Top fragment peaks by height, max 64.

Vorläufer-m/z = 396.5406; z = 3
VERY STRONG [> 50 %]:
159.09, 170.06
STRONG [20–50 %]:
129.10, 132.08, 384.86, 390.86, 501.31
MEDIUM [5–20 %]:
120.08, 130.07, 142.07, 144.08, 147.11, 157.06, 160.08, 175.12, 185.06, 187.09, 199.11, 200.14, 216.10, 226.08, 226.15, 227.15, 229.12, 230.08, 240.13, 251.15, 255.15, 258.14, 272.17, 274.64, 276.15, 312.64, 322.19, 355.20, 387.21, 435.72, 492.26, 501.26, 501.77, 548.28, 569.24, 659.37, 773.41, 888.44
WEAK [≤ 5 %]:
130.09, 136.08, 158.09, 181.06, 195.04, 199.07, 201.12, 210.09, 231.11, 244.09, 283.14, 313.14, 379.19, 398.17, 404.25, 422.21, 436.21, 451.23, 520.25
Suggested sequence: WIDNGTPKEK
Estimated probability: 0.99
Precursor error: +1.5 ppm
Intensity explained: 35%
Bonds covered: 7 of 9
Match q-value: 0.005
Peptide ends: one end was not made by the enzyme
Order not shown by the fragments: W1-I2, G5-T6
Assignments: 129.10 -> y1-H2O; 130.09 -> y1-NH3; 147.11 -> y1; 159.09 -> immonium W; 251.15 -> y4++; 258.14 -> y2-H2O; 272.17 -> a2; 276.15 -> y2; 355.20 -> int PKE; 387.21 -> y7++; 390.86 -> precursor-NH3+++; 404.25 -> y3; 435.72 -> y8-H2O++; 436.21 -> y8-NH3++; 492.26 -> y9-H2O++; 569.24 -> b5-NH3; 659.37 -> y6; 773.41 -> y7; 888.44 -> y8

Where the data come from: In terms of species, the sample is from Mytilus galloprovincialis. Experimental condition: material: digestive gland. Protein cleavage by trypsin. The experiment used LTQ Orbitrap Velos as its mass spectrometer.